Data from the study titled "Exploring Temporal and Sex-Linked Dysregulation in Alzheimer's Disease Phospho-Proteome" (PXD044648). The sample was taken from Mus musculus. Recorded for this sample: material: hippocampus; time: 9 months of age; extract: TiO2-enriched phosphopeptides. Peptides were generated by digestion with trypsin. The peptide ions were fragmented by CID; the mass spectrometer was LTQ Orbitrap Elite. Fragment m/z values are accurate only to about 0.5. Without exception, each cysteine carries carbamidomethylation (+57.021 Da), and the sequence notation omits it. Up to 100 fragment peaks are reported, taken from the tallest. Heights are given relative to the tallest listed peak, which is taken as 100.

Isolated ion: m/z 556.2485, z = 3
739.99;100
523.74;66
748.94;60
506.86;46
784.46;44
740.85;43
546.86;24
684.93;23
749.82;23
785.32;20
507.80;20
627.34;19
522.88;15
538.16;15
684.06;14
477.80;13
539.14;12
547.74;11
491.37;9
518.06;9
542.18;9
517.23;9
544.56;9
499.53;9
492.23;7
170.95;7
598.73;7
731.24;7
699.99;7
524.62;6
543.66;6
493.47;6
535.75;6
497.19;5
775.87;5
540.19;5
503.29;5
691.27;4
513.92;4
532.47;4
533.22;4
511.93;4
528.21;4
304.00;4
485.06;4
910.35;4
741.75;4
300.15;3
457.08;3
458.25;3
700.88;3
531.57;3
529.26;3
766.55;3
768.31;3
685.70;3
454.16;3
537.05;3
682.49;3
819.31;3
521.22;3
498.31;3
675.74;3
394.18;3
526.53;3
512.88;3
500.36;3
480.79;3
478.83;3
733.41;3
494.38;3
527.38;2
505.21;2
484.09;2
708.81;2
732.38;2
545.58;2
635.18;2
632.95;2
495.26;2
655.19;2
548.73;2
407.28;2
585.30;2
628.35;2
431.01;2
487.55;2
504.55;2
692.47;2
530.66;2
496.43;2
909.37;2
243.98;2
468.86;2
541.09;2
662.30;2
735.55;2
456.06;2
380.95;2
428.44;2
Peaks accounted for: 477.80 = y(7)(2+) | 542.18 = y(8)(2+) +E | 627.34 = y(10)(2+) +GL | 684.06 = y(11)(2+) +N | 748.94 = y(12)(2+) +E | 784.46 = y(13)(2+) +A | 300.15 = b(3) +VAE | 739.99 = y(12)-H2O(2+) | 523.74 = p-H3PO4(3+)
Possible sequences:
1. VAENGLES[Phospho]PEKEER: 99%
Modified residues: phosphorylation on S8; Elemental formula: C65H108N19O30P; Calculated monoisotopic mass: 1665.7247 Da; Precursor mass error: -0.6 ppm; Share of listed intensity explained: 38%; Cleavages seen: 6 of 13; Protein match: Serine/threonine-protein kinase LMTK3 (Lmtk3, Q5XJV6); Precursor neutral mass: 1665.724 Da; Residues whose order the peaks leave open: G5-L6, S8-R14